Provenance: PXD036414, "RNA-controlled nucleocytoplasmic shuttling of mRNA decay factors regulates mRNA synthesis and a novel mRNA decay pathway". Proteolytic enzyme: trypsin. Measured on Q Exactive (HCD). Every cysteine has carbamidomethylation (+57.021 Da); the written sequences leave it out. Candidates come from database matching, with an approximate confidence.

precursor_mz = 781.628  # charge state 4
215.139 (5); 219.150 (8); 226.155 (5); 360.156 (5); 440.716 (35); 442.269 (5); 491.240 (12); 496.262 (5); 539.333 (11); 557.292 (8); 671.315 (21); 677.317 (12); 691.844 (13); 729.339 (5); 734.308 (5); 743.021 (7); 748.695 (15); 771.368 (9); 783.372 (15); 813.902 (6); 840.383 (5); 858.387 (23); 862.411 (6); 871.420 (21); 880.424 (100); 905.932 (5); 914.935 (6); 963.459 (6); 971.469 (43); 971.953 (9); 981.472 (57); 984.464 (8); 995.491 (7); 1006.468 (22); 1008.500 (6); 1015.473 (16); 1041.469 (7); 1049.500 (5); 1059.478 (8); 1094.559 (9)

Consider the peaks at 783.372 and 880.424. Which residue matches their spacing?
Delta = 97.052; match: proline (P) (residue mass 97.053).

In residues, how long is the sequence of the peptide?
Its length is 29 residues.

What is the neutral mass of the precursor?
Applying (m/z − 1.00728) × 4 yields 3122.483 Da.

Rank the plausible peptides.
KAIEN(deam)GDEIPKGEPFDSNSITPGTEFMAK (0.95)

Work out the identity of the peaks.
880.424,y8
981.472,y9
971.469,b9
440.716,y8 2+
858.387,b8
1006.468,b19-H2O 2+
871.420,b16 2+
1015.473,b19 2+
748.695,b21 3+
783.372,y7
691.844,b13 2+
677.317,b19 3+
491.240,y9 2+
971.953,b18 2+
1094.559,y10
557.292,b5
963.459,y9-H2O
862.411,y8-H2O
813.902,b15 2+
914.935,b17 2+
496.262,y4
215.139,IT internal
905.932,b17-H2O 2+
226.155,PK internal
360.156,PFD internal
729.339,b7
442.269,b4

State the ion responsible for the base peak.
m/z 880.424 represents y8, namely the last 8 residues (PGTEFMAK), charge 1+.